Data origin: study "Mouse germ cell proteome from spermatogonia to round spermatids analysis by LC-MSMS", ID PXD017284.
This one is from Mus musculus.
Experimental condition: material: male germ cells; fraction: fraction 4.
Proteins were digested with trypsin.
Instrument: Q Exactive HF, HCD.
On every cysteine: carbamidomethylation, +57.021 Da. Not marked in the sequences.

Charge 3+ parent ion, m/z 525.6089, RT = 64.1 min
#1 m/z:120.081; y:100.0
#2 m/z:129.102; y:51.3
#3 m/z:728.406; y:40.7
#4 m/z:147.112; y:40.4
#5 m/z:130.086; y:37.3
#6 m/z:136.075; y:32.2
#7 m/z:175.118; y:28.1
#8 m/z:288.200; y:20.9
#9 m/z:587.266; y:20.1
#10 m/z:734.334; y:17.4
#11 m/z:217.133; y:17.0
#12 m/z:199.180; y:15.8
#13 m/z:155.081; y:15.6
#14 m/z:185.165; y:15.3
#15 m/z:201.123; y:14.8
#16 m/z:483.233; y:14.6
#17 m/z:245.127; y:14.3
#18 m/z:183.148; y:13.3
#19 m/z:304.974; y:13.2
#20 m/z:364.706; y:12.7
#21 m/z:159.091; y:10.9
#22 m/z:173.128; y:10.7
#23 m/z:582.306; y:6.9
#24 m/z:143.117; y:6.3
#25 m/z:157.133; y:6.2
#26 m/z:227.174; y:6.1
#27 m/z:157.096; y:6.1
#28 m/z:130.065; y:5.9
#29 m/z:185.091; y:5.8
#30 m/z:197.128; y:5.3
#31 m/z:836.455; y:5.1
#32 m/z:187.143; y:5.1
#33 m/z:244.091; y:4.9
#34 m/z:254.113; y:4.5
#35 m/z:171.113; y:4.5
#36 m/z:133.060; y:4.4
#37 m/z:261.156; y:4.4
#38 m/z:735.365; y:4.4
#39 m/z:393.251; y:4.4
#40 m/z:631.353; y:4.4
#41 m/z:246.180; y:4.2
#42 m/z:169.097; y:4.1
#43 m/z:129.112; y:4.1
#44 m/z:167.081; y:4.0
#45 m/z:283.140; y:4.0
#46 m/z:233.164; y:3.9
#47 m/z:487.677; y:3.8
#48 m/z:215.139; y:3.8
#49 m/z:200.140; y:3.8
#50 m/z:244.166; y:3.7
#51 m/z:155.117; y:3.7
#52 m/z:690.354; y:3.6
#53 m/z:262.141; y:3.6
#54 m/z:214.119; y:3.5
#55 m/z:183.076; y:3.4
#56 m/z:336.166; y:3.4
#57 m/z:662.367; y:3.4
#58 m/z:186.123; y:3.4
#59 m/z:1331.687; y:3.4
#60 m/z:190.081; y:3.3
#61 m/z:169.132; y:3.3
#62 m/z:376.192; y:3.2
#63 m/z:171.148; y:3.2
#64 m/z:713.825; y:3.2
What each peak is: 147.112 y1 +K | 246.180 y2 +V | 393.251 y3 +F | 197.128 y3++ | 631.353 y5 +TH | 728.406 y6 +P | 364.706 y6++ | 245.127 b2 +FP | 734.334 b7 | 129.102 y1-H2O | 130.086 y1-NH3 | 217.133 a2 | 157.096 int(PS-CO) | 167.081 int(PS-H2O) | 173.128 int(SL-CO) | 185.091 int(PS) | 201.123 int(SL) | 336.166 int(PTH) | 483.233 int(PTHF) | 587.266 int(PSSSLD) | 120.081 imm(F)
Shortlist:
#1 FPSSSLDIPTHFVK, near certain
Mods: none; Elemental formula: C74H111N17O21; Precursor error: -5.8 ppm; Share of listed intensity explained: 58%; Backbone bonds with an ion: 7 of 13; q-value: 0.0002; Measured neutral mass: 1573.805 Da